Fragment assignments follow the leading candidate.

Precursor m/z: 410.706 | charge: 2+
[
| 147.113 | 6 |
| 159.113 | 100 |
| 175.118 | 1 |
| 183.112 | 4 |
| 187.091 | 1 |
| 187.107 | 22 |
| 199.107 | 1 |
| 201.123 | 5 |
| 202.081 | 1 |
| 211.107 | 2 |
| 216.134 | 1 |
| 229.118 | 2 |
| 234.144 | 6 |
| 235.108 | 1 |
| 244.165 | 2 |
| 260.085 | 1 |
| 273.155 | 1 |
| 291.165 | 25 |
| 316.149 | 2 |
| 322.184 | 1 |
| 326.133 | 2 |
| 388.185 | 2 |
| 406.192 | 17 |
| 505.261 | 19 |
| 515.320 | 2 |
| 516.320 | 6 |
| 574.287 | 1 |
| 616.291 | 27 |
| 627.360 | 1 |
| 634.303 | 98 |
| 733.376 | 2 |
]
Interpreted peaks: y_1 147.113, a_2 159.113, b_2 187.107, internal VE-CO 201.123, internal VE-H2O 211.107, y_2-H2O 216.134, internal VE 229.118, y_2 234.144, internal DGS 260.085, y_3-H2O 273.155, y_3 291.165, b_3 316.149, y_4-H2O 388.185, y_4 406.192, y_5 505.261, y_6-H2O 616.291, y_6 634.303, y_7 733.376
Assignment: SVEVDGSK, probability 0.99
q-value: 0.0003; Source protein: Propionyl-CoA carboxylase alpha chain, mitochondrial (PCCA, P05165); Residues: 582-589; Organism: Homo sapiens; Neutral mass: 819.397 Da; Specificity: one end was not made by the enzyme; Order taken from the database: none

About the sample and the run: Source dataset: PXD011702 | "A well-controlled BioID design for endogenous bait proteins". The sample was prepared from Homo sapiens. Recorded for this sample: strain: HCT116; material: cells; treatment: doxorubicin and biotin; dose: doxorubicin 1 µM; biotin 50 µM; time: 24 h; medium: McCoy's 5A with dialyzed FBS; extract: streptavidin enrichment of biotinylated proteins. The digesting enzyme was trypsin. Note that the instrument was Q Exactive. Peaks come from MaxQuant's processed lists, in which most multiply charged fragments are given as 1+.